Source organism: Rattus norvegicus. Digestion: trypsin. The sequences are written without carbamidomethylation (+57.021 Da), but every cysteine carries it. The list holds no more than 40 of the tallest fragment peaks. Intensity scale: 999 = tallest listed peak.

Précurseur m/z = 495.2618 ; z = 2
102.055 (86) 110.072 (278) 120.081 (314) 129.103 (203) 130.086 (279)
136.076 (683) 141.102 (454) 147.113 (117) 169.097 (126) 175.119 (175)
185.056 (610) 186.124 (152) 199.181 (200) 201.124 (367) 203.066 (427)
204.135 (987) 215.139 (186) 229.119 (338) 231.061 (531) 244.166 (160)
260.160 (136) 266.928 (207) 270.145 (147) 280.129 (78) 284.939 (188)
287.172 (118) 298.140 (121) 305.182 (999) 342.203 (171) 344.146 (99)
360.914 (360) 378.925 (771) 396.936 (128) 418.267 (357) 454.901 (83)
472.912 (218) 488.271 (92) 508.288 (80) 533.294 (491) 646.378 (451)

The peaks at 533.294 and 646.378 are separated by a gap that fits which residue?
The gap comes to 113.084. The residue that fits is leucine or isoleucine (L/I), residue mass 113.084.

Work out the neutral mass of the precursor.
988.509 Da, the result of (m/z minus 1.00728) times 2.

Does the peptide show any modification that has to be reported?
None.

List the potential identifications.
VEDIIDTGK, 98%

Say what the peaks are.
y1 147.11 | y2 204.14 | y3 305.18 | y5 533.29 | y6 646.38 | b2 229.12 | b3 344.15 | y1-H2O 129.10 | y1-NH3 130.09 | y2-H2O 186.12 | y3-H2O 287.17 | a2 201.12 | int DII 342.20 | immonium E 102.06

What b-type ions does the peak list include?
b2 and b3.

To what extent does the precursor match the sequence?
We calculate m/z 495.2611, so the error is +1.4 ppm.